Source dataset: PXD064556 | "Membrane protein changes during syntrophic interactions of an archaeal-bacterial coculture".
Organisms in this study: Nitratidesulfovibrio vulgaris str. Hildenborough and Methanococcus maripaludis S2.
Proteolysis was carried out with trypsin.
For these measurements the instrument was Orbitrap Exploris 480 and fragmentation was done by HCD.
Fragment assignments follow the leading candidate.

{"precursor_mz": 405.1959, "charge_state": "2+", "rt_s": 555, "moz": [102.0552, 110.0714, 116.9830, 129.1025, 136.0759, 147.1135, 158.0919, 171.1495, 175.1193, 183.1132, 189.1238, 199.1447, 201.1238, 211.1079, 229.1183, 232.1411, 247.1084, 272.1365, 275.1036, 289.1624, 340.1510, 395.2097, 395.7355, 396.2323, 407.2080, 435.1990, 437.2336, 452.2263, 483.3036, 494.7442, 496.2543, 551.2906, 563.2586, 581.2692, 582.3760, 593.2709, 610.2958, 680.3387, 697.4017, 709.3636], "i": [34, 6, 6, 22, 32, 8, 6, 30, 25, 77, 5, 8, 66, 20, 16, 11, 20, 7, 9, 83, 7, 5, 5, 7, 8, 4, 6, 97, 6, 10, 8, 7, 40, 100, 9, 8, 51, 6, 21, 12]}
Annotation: y1 +R (175.1193), y2 +G (232.1411), y3 +G (289.1624), y4 +Y (452.2263), y5 +E (581.2692), y6 +V (680.3387), b2 +EV (229.1183), y1-NH3 (158.0919), y3-NH3 (272.1365), y4-NH3 (435.1990), y5-H2O (563.2586), b2-H2O (211.1079), b3-H2O (340.1510), a1 (102.0552), a2 (201.1238), imm Y (136.0759)
Top hit: EVEYGGR
ID confidence: 99%
Chemical formula: C34H52N10O13
Calculated mass: 808.3715 Da
Explained intensity: 61%
Cleavages seen: 6 of 6
Protein match: Valine--tRNA ligase (valS, Q6LZP0)
Protein positions: 570-576
Species: Methanococcus maripaludis
Measured neutral mass: 808.377 Da